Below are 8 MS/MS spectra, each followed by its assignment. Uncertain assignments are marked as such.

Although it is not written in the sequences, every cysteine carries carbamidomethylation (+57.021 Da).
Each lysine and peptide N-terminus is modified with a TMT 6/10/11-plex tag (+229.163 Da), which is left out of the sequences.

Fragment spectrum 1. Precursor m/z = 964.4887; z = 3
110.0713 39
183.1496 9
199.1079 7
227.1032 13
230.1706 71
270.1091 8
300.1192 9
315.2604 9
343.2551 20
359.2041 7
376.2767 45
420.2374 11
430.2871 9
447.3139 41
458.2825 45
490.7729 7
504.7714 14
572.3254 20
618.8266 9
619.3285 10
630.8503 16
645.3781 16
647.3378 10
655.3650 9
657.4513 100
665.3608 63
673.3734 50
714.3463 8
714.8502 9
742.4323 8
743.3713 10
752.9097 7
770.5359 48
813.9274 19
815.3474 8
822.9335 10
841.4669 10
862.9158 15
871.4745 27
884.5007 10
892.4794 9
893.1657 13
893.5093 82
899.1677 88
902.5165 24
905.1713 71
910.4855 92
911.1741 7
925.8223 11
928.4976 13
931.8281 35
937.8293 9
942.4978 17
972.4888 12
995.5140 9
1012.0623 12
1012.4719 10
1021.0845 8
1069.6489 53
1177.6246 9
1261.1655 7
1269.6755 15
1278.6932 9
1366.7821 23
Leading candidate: LDNTPAS(+79.97)PPRS(+79.97)PAEPSDIPIAK [99%]
Precursor mass error: +5.5 ppm
Intensity explained: 59%
Bonds covered: 12 of 21
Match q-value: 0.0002
Protein's organism: Rattus norvegicus
Interpreted peaks: [(199.1079, "TP internal"), (227.1032, "EP internal"), (230.1706, "cleaved tag"), (300.1192, "PSD internal"), (315.2604, "a1"), (343.2551, "b1"), (376.2767, "y1"), (430.2871, "a2"), (447.3139, "y2"), (458.2825, "b2"), (572.3254, "b3"), (630.8503, "b10-H3PO4²⁺"), (645.3781, "a4"), (655.3650, "b4-H2O"), (657.4513, "y4"), (673.3734, "b4"), (714.3463, "b11-H3PO4²⁺"), (714.8502, "b11-H3PO4²⁺+i"), (770.5359, "y5"), (841.4669, "b6"), (862.9158, "b14-H3PO4²⁺"), (893.5093, "y15-H3PO4²⁺"), (910.4855, "b7-H3PO4"), (931.8281, "prec-H3PO4³⁺"), (942.4978, "y15²⁺"), (1012.4719, "b17-H3PO4²⁺"), (1069.6489, "y8"), (1366.7821, "y11")]

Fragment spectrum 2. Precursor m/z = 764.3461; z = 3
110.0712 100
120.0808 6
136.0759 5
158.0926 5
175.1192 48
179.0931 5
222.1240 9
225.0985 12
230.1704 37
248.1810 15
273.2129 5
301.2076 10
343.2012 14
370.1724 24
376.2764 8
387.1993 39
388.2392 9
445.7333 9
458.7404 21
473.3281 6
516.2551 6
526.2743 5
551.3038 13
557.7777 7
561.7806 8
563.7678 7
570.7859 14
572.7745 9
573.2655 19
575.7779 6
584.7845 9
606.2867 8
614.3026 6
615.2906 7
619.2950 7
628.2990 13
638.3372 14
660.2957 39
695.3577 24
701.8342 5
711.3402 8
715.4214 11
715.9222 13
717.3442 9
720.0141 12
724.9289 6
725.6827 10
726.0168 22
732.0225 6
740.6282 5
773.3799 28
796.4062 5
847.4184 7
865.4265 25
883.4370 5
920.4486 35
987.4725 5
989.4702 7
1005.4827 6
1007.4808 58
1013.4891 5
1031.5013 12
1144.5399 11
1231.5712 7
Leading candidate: ASYSGTS(+79.97)PSHSFLSGEPDR [75%]; or ASYSGTSPS(+79.97)HSFLSGEPDR [25%]
Interpreted peaks, taking the likeliest candidate: [(110.0712, "Imm-H"), (120.0808, "Imm-F"), (136.0759, "Imm-Y"), (158.0926, "y1-NH3"), (175.1192, "y1"), (225.0985, "SH internal"), (230.1704, "cleaved tag"), (273.2129, "a1"), (301.2076, "b1"), (370.1724, "y3-NH3"), (387.1993, "y3"), (388.2392, "b2"), (551.3038, "b3"), (563.7678, "y10-H2O²⁺"), (572.7745, "y10²⁺"), (573.2655, "y5"), (638.3372, "b4"), (660.2957, "y6"), (695.3577, "b5"), (773.3799, "y7"), (796.4062, "b6"), (865.4265, "b7-H3PO4"), (920.4486, "y8"), (989.4702, "y9-H2O"), (1007.4808, "y9"), (1144.5399, "y10"), (1231.5712, "y11")]

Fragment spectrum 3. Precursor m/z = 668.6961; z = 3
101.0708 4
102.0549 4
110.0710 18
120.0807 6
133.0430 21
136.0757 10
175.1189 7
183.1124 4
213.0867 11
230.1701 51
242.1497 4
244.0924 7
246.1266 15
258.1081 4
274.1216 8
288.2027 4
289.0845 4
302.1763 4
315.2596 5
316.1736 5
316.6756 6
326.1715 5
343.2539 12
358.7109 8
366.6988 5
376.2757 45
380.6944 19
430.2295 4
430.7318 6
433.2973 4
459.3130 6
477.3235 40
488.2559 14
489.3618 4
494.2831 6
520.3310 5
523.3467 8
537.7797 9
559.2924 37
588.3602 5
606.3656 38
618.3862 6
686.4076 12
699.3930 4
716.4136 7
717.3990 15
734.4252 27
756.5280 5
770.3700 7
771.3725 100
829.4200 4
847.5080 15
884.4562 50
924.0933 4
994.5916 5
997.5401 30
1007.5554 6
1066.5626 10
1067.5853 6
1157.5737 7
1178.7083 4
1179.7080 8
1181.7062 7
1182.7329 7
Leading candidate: EEAPDILCLQETK [99%]
Precursor mass error: +0.7 ppm
Intensity explained: 69%
Bonds covered: 10 of 12
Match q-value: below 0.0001
Protein's organism: Rattus norvegicus
Interpreted peaks: [(101.0708, "Imm-Q"), (102.0549, "Imm-E"), (133.0430, "Imm-C(cam)"), (213.0867, "PD internal"), (230.1701, "cleaved tag"), (242.1497, "LQ internal"), (246.1266, "LC-CO internal"), (258.1081, "QE internal"), (274.1216, "LC internal"), (326.1715, "PDI internal"), (358.7109, "y4-H2O²⁺"), (376.2757, "y1"), (459.3130, "y2-H2O"), (477.3235, "y2"), (488.2559, "b2"), (559.2924, "b3"), (588.3602, "y3-H2O"), (606.3656, "y3"), (716.4136, "y4-H2O"), (717.3990, "y4-NH3"), (734.4252, "y4"), (771.3725, "b5"), (847.5080, "y5"), (884.4562, "b6"), (997.5401, "b7"), (1157.5737, "b8")]

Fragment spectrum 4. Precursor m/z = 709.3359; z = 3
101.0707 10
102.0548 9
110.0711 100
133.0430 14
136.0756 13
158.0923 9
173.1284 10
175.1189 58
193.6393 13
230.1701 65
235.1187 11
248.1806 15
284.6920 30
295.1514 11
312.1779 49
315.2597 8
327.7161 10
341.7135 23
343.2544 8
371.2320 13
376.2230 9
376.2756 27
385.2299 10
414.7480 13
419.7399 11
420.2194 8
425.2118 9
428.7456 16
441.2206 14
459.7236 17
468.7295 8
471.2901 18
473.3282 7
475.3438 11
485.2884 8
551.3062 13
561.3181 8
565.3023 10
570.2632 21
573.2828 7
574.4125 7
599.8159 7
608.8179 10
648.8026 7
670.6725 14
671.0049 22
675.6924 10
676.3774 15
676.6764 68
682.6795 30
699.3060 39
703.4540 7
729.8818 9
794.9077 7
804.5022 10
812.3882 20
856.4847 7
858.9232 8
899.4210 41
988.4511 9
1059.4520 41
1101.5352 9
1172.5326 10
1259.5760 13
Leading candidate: RLS(+79.97)NSSLCSIEEEHR [99%]
Precursor mass error: +1.5 ppm
Intensity explained: 66%
Bonds covered: 11 of 14
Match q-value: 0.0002
Interpreted peaks: [(102.0548, "Imm-E"), (110.0711, "Imm-H"), (133.0430, "Imm-C(cam)"), (158.0923, "y1-NH3"), (175.1189, "y1"), (193.6393, "b1²⁺"), (230.1701, "cleaved tag"), (284.6920, "b3-H3PO4²⁺"), (295.1514, "y2-NH3"), (312.1779, "y2"), (341.7135, "b4-H3PO4²⁺"), (385.2299, "b5-H3PO4²⁺"), (425.2118, "b5-H2O²⁺"), (428.7456, "b6-H3PO4²⁺"), (441.2206, "y3"), (468.7295, "b6-H2O²⁺"), (485.2884, "b7-H3PO4²⁺"), (565.3023, "b8-H3PO4²⁺"), (570.2632, "y4"), (608.8179, "b9-H3PO4²⁺"), (648.8026, "b9-H2O²⁺"), (676.6764, "prec-H3PO4³⁺"), (699.3060, "y5"), (729.8818, "b11-H3PO4²⁺"), (812.3882, "y6"), (856.4847, "b6-H3PO4"), (858.9232, "b13-H3PO4²⁺"), (899.4210, "y7"), (1059.4520, "y8"), (1172.5326, "y9"), (1259.5760, "y10")]

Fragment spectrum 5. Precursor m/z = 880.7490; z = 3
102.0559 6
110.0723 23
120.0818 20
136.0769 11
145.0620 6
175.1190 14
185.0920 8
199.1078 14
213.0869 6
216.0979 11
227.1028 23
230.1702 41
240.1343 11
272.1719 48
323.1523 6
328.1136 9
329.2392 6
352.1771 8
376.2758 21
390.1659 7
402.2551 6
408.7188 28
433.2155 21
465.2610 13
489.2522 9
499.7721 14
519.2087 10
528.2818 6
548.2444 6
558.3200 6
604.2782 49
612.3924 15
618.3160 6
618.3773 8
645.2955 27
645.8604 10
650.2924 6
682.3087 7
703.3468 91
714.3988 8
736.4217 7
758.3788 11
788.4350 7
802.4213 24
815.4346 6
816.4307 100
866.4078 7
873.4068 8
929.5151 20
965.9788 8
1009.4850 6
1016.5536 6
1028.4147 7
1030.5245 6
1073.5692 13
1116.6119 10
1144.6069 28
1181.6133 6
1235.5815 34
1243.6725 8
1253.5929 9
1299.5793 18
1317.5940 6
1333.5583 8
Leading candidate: GSDDVLLSGAVPEYEVGHM(+15.99)S(+79.97)PR [99%]
Precursor mass error: +4.2 ppm
Intensity explained: 59%
Bonds covered: 11 of 21
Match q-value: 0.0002
Protein's organism: Rattus norvegicus
Interpreted peaks: [(102.0559, "Imm-E"), (110.0723, "Imm-H"), (136.0769, "Imm-Y"), (145.0620, "SG internal"), (175.1190, "y1"), (199.1078, "PE-CO internal"), (216.0979, "SGA internal"), (227.1028, "PE internal"), (230.1702, "cleaved tag"), (272.1719, "y2"), (390.1659, "PEY internal"), (489.2522, "b3"), (519.2087, "PEYE internal"), (604.2782, "b4"), (650.2924, "y11-H3PO4²⁺"), (682.3087, "y6-H3PO4"), (703.3468, "b5"), (788.4350, "a6"), (816.4307, "b6"), (929.5151, "b7"), (1016.5536, "b8"), (1073.5692, "b9"), (1116.6119, "a10"), (1144.6069, "b10"), (1243.6725, "b11"), (1299.5793, "y11-H3PO4"), (1333.5583, "y11-CH4SO")]

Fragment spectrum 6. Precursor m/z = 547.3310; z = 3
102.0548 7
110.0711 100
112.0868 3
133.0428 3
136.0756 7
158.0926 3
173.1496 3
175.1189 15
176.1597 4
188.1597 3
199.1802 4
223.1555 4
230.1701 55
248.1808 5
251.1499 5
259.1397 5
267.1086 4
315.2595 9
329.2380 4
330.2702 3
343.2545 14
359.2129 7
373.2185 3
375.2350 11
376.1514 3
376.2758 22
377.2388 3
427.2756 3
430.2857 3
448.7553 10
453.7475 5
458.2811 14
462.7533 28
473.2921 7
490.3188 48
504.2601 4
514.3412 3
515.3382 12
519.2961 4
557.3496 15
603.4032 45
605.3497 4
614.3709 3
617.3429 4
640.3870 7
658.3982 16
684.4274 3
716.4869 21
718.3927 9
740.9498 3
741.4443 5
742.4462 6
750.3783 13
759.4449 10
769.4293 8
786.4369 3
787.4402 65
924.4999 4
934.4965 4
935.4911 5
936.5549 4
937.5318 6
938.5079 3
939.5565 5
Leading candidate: EVVTEHLINK [99%]
Precursor mass error: +0.1 ppm
Intensity explained: 71%
Bonds covered: 9 of 9
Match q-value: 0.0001
Protein's organism: Rattus norvegicus
Interpreted peaks: [(102.0548, "Imm-E"), (110.0711, "Imm-H"), (223.1555, "HL-CO internal"), (230.1701, "cleaved tag"), (251.1499, "HL internal"), (267.1086, "EH internal"), (359.2129, "b1"), (376.2758, "y1"), (427.2756, "y5²⁺"), (430.2857, "a2"), (453.7475, "b6-H2O²⁺"), (458.2811, "b2"), (462.7533, "b6²⁺"), (473.2921, "y2-NH3"), (490.3188, "y2"), (519.2961, "b7²⁺"), (557.3496, "b3"), (603.4032, "y3"), (640.3870, "b4-H2O"), (658.3982, "b4"), (716.4869, "y4"), (759.4449, "a5"), (769.4293, "b5-H2O"), (787.4402, "b5"), (924.4999, "b6")]

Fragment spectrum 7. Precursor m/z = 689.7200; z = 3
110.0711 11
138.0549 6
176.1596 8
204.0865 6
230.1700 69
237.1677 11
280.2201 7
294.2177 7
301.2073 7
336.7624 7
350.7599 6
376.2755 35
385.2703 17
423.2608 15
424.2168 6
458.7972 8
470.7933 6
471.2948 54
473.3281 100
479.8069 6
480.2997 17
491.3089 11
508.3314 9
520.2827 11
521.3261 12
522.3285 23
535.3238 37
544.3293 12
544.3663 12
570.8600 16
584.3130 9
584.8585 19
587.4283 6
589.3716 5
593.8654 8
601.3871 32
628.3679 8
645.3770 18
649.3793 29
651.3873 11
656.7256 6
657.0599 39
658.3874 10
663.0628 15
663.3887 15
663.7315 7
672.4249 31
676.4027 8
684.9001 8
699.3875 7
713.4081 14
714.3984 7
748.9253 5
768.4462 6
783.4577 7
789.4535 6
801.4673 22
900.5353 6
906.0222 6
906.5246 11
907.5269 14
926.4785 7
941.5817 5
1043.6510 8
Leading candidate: KLS(+79.97)GDQVEAGAPK [99%]
Precursor mass error: +0.0 ppm
Intensity explained: 62%
Bonds covered: 10 of 12
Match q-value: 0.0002
Interpreted peaks: [(230.1700, "cleaved tag"), (237.1677, "y2²⁺"), (294.2177, "b1²⁺"), (350.7599, "b2²⁺"), (376.2755, "y1"), (385.2703, "b3-H3PO4²⁺"), (471.2948, "b5-H3PO4²⁺"), (473.3281, "y2"), (520.2827, "b5²⁺"), (535.3238, "b6-H3PO4²⁺"), (544.3663, "y3"), (584.3130, "b6²⁺"), (584.8585, "b7-H3PO4²⁺"), (587.4283, "b1"), (601.3871, "y4"), (649.3793, "b8-H3PO4²⁺"), (657.0599, "prec-H3PO4³⁺"), (672.4249, "y5"), (684.9001, "b9-H3PO4²⁺"), (713.4081, "b10-H3PO4²⁺"), (748.9253, "b11-H3PO4²⁺"), (783.4577, "y6-H2O"), (801.4673, "y6"), (900.5353, "y7"), (906.5246, "b4-H2O"), (941.5817, "b5-H3PO4")]

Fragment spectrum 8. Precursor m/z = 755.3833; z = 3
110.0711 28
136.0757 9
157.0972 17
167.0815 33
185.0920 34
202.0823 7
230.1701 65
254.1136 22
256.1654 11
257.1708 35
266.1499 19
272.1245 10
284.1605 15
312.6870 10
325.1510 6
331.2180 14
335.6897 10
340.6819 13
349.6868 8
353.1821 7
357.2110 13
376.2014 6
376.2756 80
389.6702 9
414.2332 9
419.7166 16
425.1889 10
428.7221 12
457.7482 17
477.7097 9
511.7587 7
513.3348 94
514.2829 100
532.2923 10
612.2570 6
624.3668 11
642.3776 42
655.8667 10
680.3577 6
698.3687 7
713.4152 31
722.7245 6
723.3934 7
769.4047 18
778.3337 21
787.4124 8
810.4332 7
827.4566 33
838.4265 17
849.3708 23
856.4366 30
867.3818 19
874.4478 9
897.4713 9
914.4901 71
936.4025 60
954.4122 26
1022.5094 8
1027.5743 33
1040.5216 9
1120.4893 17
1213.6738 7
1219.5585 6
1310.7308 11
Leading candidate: TNS(+79.97)PSASPSVLSNAEHK [95%]
Precursor mass error: +1.3 ppm
Intensity explained: 78%
Bonds covered: 12 of 16
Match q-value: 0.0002
Interpreted peaks: [(110.0711, "Imm-H"), (157.0972, "PS-CO internal"), (167.0815, "PS-H2O internal"), (185.0920, "PS internal"), (202.0823, "SN internal"), (230.1701, "cleaved tag"), (254.1136, "SPS-H2O internal"), (257.1708, "y2²⁺"), (266.1499, "PSV-H2O internal"), (272.1245, "SPS internal"), (284.1605, "PSV internal"), (312.6870, "y3-H2O²⁺"), (331.2180, "b1"), (357.2110, "y4²⁺"), (376.2756, "y1"), (414.2332, "y5²⁺"), (457.7482, "y6²⁺"), (513.3348, "y2"), (612.2570, "b3"), (624.3668, "y3-H2O"), (642.3776, "y3"), (655.8667, "y10²⁺"), (698.3687, "b5-H3PO4"), (713.4152, "y4"), (722.7245, "prec-H3PO4³⁺"), (769.4047, "b6-H3PO4"), (778.3337, "b5-H2O"), (810.4332, "y5-NH3"), (827.4566, "y5"), (849.3708, "b6-H2O"), (856.4366, "b7-H3PO4"), (867.3818, "b6"), (897.4713, "y6-NH3"), (914.4901, "y6"), (936.4025, "b7-H2O"), (954.4122, "b7"), (1027.5743, "y7"), (1040.5216, "b9-H3PO4"), (1120.4893, "b9-H2O"), (1213.6738, "y9"), (1219.5585, "b10-H2O"), (1310.7308, "y10")]

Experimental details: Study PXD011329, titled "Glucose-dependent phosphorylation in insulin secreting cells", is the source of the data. Species of origin: Rattus norvegicus. Protease used: trypsin. The spectra were recorded on LTQ Orbitrap Elite.